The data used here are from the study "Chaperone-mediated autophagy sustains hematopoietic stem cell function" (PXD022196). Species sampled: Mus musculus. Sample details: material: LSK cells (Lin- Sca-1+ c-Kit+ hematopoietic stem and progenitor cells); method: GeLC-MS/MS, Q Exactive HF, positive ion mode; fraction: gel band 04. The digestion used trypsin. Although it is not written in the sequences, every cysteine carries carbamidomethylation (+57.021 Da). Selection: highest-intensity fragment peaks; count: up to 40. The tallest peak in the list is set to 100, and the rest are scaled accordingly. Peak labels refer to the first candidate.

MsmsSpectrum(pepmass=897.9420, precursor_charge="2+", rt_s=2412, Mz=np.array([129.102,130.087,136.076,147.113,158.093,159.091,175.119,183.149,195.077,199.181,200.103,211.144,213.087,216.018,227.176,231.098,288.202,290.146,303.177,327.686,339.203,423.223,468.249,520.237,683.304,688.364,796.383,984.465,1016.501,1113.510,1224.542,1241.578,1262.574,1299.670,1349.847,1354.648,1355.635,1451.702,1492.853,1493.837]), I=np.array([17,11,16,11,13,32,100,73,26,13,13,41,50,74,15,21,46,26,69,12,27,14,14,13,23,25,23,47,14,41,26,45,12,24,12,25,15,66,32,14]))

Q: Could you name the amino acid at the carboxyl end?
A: Arginine (R).

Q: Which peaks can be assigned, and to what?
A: y1 +R 175.12, y2 +D 290.15, y4 +TE 520.24, y5 +Y 683.30, y6 +L 796.38, y8 +ST 984.47, y9 +E 1113.51, y11 +LQ 1354.65, y12 +P 1451.70, b2 +ET 231.10, y1-NH3 158.09, y10-NH3 1224.54, b2-H2O 213.09, b4-H2O 423.22, int. IP-CO 183.15, int. IP 211.14, int. PLQ 339.20, int. PLQE 468.25, immonium Y 136.08

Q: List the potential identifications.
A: {"ETIPLQESTLYTEDR": "99%"}

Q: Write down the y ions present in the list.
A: y1, y2, y4, y5, y6, y8, y9, y11 and y12.